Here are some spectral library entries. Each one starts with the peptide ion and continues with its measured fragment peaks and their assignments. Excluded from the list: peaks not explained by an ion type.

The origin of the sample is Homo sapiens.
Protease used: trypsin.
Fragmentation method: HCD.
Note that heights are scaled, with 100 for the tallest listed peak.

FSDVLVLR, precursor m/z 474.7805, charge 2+
120.081 100 Imm-F
175.119 24 y1
207.113 23 a2
235.109 11 b2
288.204 7 y2
350.134 24 b3
387.269 6 y3
500.357 39 y4
599.426 30 y5
714.456 56 y6
801.480 58 y7
Match confidence: almost certain

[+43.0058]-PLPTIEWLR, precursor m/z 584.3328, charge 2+
113.072 30 a1
141.067 65 b1
159.092 2 Imm-W
171.114 7 PT-CO internal
175.120 15 y1
181.098 3 PT-H2O internal
199.109 8 PT internal
226.156 8 a2
254.151 5 b2
271.176 3 y2-NH3
441.237 3 PTIE internal
457.761 9 y7++
474.285 9 y3
603.329 11 y4
716.412 16 y5
799.456 3 y6-H2O
817.462 25 y6
896.503 7 y7-H2O
897.493 4 y7-NH3
914.515 100 y7
1027.609 4 y8
Match confidence: almost certain

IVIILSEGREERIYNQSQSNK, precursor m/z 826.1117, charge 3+
129.103 42 y1-H2O
130.086 11 y1-NH3
147.113 21 y1
185.165 82 a2
213.160 76 b2
217.081 17 SE internal
243.110 25 NQ internal
261.155 14 y2
326.244 36 b3
348.187 24 y3
439.328 15 b4
683.842 35 y11++
698.403 10 b12++
755.396 33 y19+++
820.102 24 precursor-H2O+++
820.437 55 precursor-NH3+++
854.926 15 y14++
910.431 26 y15-H2O++
954.452 12 y16-NH3++
957.525 9 b16++
962.952 23 y16++
1001.046 11 b17++
1010.997 22 y17-NH3++
1019.505 42 y17++
1065.071 39 b18++
1076.042 52 y18++
1100.074 6 b19-NH3++
1108.589 32 b19++
1110.654 22 b10
1124.070 38 y19-NH3++
1132.588 100 y19++
1165.615 35 b20++
1166.108 77 b20++ isotope
1173.615 6 y20-NH3++
1182.116 13 y20++
Match confidence: almost certain

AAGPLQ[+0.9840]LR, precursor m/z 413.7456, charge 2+
115.088 43 a2
127.087 30 GP-CO internal
129.067 3 AG internal
143.082 35 b2
155.082 30 GP internal
158.093 5 y1-NH3
175.120 22 y1
183.150 15 PL-CO internal
200.104 7 b3
211.145 5 PL internal
215.141 5 LQ[+0.9840]-CO internal
226.119 2 AGP internal
243.136 7 LQ[+0.9840] internal
268.167 6 GPL internal
271.178 4 y2-NH3
288.204 47 y2
314.197 72 y5++
339.204 1 AGPL internal
340.188 3 PLQ[+0.9840] internal
342.708 15 y6++
397.210 3 GPLQ[+0.9840] internal
399.236 4 y3-H2O
417.247 50 y3
530.333 76 y4
610.362 1 y5-NH3
627.387 34 y5
667.380 6 y6-NH3
684.408 100 y6
755.445 12 y7
Match confidence: almost certain

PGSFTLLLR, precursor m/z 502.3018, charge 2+
120.081 4 Imm-F
127.087 8 a2
145.060 1 GS internal
155.081 29 b2
175.119 12 y1
207.113 1 SF-CO internal
214.118 2 a3
215.139 1 TL internal
224.103 4 b3-H2O
235.108 1 SF internal
242.114 17 b3
271.176 2 y2-NH3
288.202 5 y2
361.186 7 a4
371.172 2 b4-H2O
384.262 2 y3-NH3
389.184 2 b4
401.287 10 y3
416.259 5 y7-H2O++
472.223 2 b5-H2O
493.297 15 precursor-H2O++
514.371 13 y4
615.419 36 y5
762.487 23 y6
831.505 2 y7-H2O
849.518 45 y7
888.531 12 y8-H2O
889.514 1 y8-NH3
906.540 100 y8
Match confidence: almost certain